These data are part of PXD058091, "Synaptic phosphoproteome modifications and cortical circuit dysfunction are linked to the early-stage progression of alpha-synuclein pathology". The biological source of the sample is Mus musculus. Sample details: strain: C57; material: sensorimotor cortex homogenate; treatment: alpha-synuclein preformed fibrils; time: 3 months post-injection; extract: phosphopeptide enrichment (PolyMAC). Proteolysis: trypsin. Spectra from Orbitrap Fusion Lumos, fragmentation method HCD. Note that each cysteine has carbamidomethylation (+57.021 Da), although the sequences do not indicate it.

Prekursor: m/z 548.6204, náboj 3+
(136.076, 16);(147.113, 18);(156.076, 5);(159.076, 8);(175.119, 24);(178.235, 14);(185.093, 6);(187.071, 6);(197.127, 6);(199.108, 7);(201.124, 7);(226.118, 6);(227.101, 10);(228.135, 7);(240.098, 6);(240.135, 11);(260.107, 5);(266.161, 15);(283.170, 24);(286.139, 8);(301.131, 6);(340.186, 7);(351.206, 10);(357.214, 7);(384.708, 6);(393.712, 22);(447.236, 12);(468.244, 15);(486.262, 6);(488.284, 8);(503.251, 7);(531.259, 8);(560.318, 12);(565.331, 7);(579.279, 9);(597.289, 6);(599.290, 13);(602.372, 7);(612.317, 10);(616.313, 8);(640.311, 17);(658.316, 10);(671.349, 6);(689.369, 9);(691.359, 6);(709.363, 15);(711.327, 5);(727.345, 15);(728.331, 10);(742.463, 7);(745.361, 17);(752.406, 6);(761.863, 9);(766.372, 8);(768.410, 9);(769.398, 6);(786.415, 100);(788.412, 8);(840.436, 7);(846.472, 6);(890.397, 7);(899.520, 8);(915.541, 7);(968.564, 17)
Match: EKVEMQLPELYHK (secure)
PTMs: none | Molecular formula: C74H118N18O22S | Theoretical neutral mass: 1642.8389 Da | Error: +0.3 ppm | Matched intensity: 55% | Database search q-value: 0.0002 | Source protein: Voltage-gated potassium channel subunit beta-3 (Kcnab3, P97382) | Observed mass: 1642.839 Da
Fragment annotation:
147.11: y1
447.24: y3
560.32: y4
689.37: y5
786.42: y6
393.71: y6(2+)
357.21: b3
486.26: b4
745.36: b6
266.16: y2-H2O
671.35: y5-H2O
768.41: y6-H2O
769.40: y6-NH3
384.71: y6-H2O(2+)
240.14: b2-H2O
340.19: b3-NH3
468.24: b4-H2O
599.29: b5-H2O
727.35: b6-H2O
728.33: b6-NH3
840.44: b7-H2O
199.11: internal PE-CO
227.10: internal PE
260.11: internal MQ
301.13: internal YH
503.25: internal PELY
640.31: internal PELYH
136.08: imm Y